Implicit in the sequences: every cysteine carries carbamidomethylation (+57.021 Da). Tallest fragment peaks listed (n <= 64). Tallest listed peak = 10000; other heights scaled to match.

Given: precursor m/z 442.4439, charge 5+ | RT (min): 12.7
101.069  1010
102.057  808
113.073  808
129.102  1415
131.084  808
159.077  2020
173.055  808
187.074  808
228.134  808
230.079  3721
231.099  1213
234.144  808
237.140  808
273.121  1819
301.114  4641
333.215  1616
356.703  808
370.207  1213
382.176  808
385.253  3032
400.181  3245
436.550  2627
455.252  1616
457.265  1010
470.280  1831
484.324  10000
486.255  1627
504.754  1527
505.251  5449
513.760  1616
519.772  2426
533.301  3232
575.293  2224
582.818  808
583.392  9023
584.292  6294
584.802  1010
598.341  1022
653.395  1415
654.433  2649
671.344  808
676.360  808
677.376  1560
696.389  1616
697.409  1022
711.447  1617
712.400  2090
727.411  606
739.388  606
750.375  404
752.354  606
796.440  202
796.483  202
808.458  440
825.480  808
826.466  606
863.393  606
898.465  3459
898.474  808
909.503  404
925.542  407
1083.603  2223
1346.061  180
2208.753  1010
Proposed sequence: KVEEPIKSATVQDAEIHVSK
P(correct): 90%
Modified residues: none
Molecular formula: C96H162N26O33
Calculated monoisotopic mass: 2207.1798 Da
Mass error: +1.5 ppm
Intensity explained: 27%
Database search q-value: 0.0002
Measured neutral mass: 2207.183 Da
Peak labels:
101.069  1010 "imm(Q)"
102.057  808 "?"
113.073  808 "?"
129.102  1415 "y1-H2O"
131.084  808 "?"
159.077  2020 "?"
173.055  808 "?"
187.074  808 "?"
228.134  808 "?"
230.079  3721 "?"
231.099  1213 "?"
234.144  808 "y2"
237.140  808 "?"
273.121  1819 "?"
301.114  4641 "?"
333.215  1616 "y3"
356.703  808 "y6++"
370.207  1213 "?"
382.176  808 "?"
385.253  3032 "?"
400.181  3245 "?"
436.550  2627 "?"
455.252  1616 "?"
457.265  1010 "?"
470.280  1831 "y4"
484.324  10000 "?"
486.255  1627 "b4"
504.754  1527 "y9-H2O++"
505.251  5449 "y9-NH3++"
513.760  1616 "y9++"
519.772  2426 "?"
533.301  3232 "b10-H2O++"
575.293  2224 "?"
582.818  808 "?"
583.392  9023 "?"
584.292  6294 "?"
584.802  1010 "?"
598.341  1022 "?"
653.395  1415 "?"
654.433  2649 "?"
671.344  808 "?"
676.360  808 "?"
677.376  1560 "?"
696.389  1616 "b6"
697.409  1022 "?"
711.447  1617 "?"
712.400  2090 "y6"
727.411  606 "?"
739.388  606 "?"
750.375  404 "?"
752.354  606 "?"
796.440  202 "?"
796.483  202 "?"
808.458  440 "?"
825.480  808 "?"
826.466  606 "?"
863.393  606 "?"
898.465  3459 "y8"
898.474  808 "?"
909.503  404 "?"
925.542  407 "?"
1083.603  2223 "b10"
1346.061  180 "?"
2208.753  1010 "?"
Likely interfering peptide: DGGAVVPLR, 2+, precursor 442.25. Ions: 173.055 (b2); 301.114 (b4); 385.253 (y3); 400.181 (b5); 484.324 (y4); 583.392 (y5); 654.433 (y6); 711.447 (y7)

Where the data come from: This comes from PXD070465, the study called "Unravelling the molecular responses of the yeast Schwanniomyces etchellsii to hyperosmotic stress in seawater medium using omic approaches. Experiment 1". The sample: organism: Schwanniomyces etchellsii; strain: CECT 11406; material: yeast cells. The proteins underwent trypsin digestion. Mass spectrometer used: TripleTOF 6600+.